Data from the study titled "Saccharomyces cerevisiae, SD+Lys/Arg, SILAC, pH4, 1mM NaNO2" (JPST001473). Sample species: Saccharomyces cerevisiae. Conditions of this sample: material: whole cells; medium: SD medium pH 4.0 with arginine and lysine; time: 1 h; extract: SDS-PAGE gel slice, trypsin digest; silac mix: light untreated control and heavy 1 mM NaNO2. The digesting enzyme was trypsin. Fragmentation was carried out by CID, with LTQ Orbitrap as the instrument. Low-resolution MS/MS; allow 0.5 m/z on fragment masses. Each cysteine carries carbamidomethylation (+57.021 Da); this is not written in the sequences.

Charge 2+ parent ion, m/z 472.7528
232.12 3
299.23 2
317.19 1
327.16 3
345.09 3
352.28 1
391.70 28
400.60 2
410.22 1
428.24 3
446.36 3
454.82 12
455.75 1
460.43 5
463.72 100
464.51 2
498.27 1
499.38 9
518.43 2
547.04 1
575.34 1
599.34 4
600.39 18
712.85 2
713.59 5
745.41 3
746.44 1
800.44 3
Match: SGSLTFNSK(+4)
P(correct): 99%
Other contenders: none in contention
Modifications: a SILAC label on K9; Molecular formula: C40H61[2H]4N11O15; Theoretical neutral mass: 943.4913 Da; Matched intensity: 81%; Backbone bonds with an ion: 5 of 8; Organism: Saccharomyces cerevisiae; Residues whose order the peaks leave open: S1-G2, N7-K9
Annotated peaks: 463.72 = precursor-H2O++ | 391.70 = y7-H2O++ | 600.39 = y5 | 499.38 = y4 | 713.59 = y6 | 327.16 = b4-H2O | 232.12 = b3 | 446.36 = b5 | 800.44 = y7 | 345.09 = b4 | 428.24 = b5-H2O | 352.28 = y3